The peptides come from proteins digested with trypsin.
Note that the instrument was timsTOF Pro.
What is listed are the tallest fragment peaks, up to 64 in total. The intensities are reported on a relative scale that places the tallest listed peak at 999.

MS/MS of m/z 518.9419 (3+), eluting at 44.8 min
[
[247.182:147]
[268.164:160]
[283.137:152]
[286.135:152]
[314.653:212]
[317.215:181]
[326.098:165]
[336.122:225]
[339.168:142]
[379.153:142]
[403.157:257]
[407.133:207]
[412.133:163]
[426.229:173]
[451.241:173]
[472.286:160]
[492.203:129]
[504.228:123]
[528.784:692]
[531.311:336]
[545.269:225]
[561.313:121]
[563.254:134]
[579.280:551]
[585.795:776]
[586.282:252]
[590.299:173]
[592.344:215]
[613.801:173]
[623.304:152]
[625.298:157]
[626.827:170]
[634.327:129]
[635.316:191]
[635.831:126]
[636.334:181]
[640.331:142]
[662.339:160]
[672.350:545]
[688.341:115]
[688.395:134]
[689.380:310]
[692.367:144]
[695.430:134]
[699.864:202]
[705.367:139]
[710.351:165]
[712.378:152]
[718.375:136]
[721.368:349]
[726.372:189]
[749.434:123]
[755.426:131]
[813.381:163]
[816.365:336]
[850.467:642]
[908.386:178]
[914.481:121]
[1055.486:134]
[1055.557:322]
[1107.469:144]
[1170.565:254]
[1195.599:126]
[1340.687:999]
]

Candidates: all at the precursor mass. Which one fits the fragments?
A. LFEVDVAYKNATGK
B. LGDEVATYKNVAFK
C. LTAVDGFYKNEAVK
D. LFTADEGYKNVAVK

Answer: C (LTAVDGFYKNEAVK).

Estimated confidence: confident, 99%
Assignments: 268.164 [b3-H2O], 317.215 [y3], 426.229 [y7 2+], 585.795 [y10 2+], 635.316 [y11 2+], 662.339 [y12-NH3 2+], 688.395 [y6], 712.378 [y13-H2O 2+], 721.368 [y13 2+], 1055.557 [y9], 1170.565 [y10], 1340.687 [y12]